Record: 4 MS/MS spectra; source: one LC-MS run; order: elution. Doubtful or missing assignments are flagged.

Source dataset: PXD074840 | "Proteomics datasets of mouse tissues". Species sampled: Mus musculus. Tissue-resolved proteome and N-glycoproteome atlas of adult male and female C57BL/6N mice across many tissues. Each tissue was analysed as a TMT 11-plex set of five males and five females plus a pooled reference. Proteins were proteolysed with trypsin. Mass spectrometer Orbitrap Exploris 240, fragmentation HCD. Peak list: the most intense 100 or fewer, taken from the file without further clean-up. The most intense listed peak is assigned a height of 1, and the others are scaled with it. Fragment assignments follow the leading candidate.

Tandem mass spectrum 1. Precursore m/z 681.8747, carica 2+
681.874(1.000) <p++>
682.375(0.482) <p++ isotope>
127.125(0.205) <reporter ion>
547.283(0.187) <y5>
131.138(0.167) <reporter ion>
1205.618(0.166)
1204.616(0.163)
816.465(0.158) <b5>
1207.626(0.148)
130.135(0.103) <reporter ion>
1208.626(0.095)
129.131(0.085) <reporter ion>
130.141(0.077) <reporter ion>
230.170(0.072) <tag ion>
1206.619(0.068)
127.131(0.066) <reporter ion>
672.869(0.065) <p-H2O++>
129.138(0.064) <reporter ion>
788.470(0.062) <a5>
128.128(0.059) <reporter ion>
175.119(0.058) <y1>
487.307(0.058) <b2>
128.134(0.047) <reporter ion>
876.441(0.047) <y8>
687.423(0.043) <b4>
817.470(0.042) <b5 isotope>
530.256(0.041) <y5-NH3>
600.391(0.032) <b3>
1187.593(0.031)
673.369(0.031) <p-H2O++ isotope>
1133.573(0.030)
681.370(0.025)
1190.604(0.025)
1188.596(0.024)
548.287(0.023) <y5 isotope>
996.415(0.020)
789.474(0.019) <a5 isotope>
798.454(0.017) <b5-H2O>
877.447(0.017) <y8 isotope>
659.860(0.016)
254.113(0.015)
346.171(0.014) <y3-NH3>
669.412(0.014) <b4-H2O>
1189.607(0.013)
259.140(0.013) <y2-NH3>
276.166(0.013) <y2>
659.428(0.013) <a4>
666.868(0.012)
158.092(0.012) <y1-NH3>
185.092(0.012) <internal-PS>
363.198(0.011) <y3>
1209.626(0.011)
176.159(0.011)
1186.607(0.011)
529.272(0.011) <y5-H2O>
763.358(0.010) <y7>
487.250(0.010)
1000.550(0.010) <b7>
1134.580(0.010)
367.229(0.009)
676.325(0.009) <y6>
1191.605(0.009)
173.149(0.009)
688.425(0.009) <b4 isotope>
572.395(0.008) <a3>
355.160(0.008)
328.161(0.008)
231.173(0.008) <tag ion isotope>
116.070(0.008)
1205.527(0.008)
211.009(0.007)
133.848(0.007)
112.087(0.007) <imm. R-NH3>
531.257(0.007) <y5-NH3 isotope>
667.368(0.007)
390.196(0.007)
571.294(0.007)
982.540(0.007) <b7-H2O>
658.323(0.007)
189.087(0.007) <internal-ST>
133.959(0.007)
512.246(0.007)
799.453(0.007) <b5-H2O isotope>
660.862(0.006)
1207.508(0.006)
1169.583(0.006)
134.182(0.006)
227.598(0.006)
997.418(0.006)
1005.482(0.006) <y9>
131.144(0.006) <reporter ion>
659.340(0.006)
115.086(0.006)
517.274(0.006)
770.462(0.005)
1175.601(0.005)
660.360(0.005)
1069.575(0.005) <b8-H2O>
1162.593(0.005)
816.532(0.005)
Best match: (+229.16)-KELSEPSSTR
Match probability: 55%
Competing matches: K(+229.16)ELSEPSSTR 40%
Precursor neutral mass: 1361.735 Da

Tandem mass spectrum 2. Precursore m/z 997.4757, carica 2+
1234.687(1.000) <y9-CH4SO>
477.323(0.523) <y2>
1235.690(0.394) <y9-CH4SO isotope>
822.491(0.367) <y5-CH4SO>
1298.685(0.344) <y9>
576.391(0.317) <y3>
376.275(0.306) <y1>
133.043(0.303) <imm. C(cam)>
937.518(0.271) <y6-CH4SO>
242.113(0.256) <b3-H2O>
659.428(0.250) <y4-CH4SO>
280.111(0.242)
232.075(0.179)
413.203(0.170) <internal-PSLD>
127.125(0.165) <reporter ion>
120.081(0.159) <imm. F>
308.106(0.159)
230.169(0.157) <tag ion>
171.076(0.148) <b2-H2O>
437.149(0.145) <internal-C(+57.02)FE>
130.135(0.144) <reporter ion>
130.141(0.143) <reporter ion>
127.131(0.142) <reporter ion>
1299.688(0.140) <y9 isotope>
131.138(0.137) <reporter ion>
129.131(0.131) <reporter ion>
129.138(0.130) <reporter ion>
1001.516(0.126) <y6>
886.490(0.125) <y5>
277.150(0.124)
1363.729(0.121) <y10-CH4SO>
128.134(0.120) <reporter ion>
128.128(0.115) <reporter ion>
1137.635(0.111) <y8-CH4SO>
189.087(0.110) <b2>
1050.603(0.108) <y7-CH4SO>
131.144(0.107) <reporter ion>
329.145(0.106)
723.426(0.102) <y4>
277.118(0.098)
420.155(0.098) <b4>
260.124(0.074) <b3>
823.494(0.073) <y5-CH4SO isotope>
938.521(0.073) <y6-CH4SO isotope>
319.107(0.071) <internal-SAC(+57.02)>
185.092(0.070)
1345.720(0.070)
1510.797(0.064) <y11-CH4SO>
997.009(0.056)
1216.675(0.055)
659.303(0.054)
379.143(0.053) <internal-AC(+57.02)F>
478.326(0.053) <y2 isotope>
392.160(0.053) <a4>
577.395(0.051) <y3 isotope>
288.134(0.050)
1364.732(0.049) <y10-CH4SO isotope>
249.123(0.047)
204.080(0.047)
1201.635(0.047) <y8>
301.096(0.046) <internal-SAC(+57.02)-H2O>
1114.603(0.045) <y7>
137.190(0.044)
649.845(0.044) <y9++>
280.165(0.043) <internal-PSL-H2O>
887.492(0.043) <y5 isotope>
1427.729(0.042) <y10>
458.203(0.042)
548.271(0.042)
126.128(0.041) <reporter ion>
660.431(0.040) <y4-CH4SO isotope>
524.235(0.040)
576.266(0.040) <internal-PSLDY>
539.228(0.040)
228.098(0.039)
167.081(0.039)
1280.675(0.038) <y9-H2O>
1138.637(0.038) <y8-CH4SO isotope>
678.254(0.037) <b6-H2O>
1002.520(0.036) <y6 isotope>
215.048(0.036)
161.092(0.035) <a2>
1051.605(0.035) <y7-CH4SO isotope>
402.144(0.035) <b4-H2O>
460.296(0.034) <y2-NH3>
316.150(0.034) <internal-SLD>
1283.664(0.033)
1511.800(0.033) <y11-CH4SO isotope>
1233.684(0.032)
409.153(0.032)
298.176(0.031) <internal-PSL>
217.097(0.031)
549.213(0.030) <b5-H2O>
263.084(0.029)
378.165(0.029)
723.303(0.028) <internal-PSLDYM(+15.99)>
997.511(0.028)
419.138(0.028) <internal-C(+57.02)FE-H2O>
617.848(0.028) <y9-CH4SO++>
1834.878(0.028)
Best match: TSAC(+57.02)FEPSLDYM(+15.99)VTK(+229.16)
Match probability: 99%
Chemical formula: C84[13C]4H137N18[15N]O29S2; Precursor neutral mass: 1992.937 Da; Order taken from the database: T1-S2

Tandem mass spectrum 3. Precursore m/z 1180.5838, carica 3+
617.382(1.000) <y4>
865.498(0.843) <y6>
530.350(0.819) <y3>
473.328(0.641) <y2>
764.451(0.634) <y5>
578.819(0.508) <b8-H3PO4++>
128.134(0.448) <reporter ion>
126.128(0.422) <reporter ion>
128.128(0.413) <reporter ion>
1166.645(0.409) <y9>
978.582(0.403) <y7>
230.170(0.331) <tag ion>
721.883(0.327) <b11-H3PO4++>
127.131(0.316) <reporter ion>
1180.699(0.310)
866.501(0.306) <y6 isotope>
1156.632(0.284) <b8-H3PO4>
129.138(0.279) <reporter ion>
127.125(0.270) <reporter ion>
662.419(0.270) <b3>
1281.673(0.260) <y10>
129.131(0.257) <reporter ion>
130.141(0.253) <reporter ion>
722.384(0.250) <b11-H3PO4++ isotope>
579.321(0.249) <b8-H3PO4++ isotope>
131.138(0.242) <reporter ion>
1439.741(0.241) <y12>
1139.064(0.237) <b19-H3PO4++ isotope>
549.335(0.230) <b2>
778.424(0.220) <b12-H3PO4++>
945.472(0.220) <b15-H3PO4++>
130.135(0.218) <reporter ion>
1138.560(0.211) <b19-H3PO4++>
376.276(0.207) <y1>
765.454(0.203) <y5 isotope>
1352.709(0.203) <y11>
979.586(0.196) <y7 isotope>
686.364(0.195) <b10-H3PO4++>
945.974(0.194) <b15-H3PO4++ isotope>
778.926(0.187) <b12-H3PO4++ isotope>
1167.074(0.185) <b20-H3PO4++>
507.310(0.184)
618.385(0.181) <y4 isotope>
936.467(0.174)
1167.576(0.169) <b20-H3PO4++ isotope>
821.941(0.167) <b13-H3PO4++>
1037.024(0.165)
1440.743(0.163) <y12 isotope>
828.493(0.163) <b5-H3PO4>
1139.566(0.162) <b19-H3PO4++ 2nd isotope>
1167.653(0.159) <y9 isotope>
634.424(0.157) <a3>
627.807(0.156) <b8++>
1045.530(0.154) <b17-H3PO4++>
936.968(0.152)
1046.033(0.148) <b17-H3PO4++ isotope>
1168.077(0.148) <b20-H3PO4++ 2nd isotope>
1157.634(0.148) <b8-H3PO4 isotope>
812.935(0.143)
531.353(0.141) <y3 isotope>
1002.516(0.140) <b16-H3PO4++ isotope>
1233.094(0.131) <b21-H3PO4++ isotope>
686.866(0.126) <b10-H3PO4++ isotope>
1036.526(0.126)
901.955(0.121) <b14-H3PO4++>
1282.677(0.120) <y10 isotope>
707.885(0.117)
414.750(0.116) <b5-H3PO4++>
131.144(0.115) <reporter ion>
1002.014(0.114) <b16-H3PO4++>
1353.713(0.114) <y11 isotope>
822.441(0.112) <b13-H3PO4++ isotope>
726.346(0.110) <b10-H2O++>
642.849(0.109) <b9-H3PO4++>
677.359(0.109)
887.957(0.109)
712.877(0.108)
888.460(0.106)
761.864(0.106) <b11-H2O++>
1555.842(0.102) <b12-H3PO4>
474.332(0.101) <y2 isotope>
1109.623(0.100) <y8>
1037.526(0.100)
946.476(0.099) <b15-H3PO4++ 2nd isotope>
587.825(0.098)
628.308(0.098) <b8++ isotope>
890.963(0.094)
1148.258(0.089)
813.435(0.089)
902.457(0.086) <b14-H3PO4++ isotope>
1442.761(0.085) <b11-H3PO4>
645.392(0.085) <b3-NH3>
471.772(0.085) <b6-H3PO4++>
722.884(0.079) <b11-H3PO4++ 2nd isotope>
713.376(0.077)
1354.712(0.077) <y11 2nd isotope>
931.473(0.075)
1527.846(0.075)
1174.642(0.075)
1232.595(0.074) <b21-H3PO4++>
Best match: (+229.16)-YRLPS(+79.97)NVDQSALSC(+57.02)SLSADGMLTFSGPK(+229.16)
Match probability: 98%
Chemical formula: C144[13C]8H246N37[15N]2O51PS2; Precursor neutral mass: 3538.730 Da; Order taken from the database: Y1-R2, P4-D8, Q9-L16

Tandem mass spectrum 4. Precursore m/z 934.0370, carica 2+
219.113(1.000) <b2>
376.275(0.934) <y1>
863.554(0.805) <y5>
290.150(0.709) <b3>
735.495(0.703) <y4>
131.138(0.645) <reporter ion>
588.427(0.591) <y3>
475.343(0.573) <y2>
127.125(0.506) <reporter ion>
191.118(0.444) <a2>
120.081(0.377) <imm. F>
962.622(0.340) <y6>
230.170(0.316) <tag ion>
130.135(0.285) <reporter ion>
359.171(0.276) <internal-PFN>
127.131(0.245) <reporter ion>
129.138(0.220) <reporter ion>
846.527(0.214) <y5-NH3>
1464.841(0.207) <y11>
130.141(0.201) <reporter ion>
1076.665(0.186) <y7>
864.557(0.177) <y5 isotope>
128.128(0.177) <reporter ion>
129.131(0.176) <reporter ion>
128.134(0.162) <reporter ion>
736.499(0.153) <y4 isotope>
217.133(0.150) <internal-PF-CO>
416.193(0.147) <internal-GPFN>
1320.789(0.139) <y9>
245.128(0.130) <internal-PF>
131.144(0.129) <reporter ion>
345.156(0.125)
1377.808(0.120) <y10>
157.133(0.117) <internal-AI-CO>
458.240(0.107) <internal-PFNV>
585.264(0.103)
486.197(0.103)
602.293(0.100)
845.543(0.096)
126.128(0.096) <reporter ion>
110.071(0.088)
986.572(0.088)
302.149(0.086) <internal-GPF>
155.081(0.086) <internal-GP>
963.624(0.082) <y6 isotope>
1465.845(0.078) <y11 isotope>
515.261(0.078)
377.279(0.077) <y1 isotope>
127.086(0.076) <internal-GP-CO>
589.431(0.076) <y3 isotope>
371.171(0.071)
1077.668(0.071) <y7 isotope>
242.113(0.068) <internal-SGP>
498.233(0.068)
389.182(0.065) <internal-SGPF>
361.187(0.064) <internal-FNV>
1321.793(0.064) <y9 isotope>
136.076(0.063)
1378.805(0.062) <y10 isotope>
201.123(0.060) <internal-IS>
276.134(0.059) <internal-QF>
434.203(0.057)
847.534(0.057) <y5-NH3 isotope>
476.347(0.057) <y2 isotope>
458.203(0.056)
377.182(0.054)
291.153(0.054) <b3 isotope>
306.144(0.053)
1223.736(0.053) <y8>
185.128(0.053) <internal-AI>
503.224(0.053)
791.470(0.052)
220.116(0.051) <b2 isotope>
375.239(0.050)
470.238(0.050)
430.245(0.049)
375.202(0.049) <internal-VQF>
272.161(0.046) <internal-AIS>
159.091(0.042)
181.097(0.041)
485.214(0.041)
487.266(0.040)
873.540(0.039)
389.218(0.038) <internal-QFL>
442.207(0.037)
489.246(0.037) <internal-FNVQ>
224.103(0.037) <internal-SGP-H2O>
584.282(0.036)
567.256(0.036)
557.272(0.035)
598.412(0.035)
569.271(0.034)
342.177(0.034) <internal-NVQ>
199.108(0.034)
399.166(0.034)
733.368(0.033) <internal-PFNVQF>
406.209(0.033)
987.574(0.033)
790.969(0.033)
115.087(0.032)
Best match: AFAISGPFNVQFLVK(+229.16)
Match probability: 99%
Chemical formula: C88[13C]4H140N19[15N]O21; Precursor neutral mass: 1866.059 Da; Order taken from the database: A1-F2